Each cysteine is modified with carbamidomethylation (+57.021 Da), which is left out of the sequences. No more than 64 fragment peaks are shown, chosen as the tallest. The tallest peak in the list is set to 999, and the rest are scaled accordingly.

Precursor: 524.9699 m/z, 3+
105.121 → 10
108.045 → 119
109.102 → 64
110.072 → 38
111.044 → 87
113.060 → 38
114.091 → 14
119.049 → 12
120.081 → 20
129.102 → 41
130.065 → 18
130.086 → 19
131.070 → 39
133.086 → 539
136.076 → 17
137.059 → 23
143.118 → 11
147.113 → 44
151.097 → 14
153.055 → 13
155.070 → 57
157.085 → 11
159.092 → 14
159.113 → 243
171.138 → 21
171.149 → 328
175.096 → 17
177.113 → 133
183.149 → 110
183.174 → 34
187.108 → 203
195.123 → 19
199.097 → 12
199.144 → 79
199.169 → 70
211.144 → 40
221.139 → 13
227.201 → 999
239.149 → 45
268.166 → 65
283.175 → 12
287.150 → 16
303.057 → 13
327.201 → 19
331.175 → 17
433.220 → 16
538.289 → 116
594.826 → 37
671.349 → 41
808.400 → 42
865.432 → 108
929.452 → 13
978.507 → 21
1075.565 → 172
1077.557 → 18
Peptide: VVSVLPIGHQD[-18.0106]WLK
Certainty: 85%
Competing matches: something unlisted, probability 15%
Monoisotopic mass: 1571.8824 Da; Cleavages seen: 8 of 13; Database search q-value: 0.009
Peaks accounted for:
* 110.072 = imm. H
* 129.102 = y1-H2O
* 130.086 = y1-NH3
* 147.113 = y1
* 159.092 = imm. W
* 171.149 = a2
* 199.144 = b2
* 268.166 = b3-H2O
* 433.220 = y7++
* 538.289 = y9++
* 594.826 = y10++
* 671.349 = y5
* 808.400 = y6
* 865.432 = y7
* 978.507 = y8
* 1075.565 = y9

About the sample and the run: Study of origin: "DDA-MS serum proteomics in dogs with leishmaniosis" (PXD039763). Derived from Canis lupus familiaris. Recorded for this sample: material: serum; extract: SCX elution 100 mM NH4HCO3. Protein cleavage by trypsin. Data acquired on Q Exactive.